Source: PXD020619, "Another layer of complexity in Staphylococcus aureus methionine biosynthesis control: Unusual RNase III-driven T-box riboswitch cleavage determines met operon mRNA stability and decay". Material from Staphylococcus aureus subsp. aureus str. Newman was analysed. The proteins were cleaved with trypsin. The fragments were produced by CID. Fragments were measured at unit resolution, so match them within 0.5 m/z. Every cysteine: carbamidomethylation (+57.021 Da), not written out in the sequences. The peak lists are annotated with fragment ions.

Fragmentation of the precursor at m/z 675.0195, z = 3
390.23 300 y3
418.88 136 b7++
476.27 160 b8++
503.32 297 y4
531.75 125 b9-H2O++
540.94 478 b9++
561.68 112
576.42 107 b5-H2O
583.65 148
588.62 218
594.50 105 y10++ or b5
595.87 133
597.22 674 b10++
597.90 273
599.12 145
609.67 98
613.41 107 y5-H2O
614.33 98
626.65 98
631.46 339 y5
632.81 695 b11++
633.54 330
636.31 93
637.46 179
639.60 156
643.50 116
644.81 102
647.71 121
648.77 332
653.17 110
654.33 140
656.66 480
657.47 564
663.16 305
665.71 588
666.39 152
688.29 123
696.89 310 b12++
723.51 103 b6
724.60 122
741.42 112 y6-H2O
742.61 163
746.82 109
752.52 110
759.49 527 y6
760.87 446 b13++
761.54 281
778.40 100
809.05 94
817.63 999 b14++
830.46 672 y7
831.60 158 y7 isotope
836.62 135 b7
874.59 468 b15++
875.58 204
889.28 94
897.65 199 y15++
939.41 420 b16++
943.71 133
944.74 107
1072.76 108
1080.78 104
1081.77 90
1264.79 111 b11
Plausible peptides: {"TKHNLEIDELAQQLNEK": "almost certain"}
Modified residues: none
Formula: C86H143N25O31
Error: -0.7 ppm
Matched intensity: 54%
Bonds covered: 12 of 16
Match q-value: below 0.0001
Protein: Uncharacterized protein (NWMN_0365, A0A0H3K6X7)
Residues: 11-27
Precursor neutral mass: 2022.037 Da
Order not shown by the fragments: T1-K2, H3-E6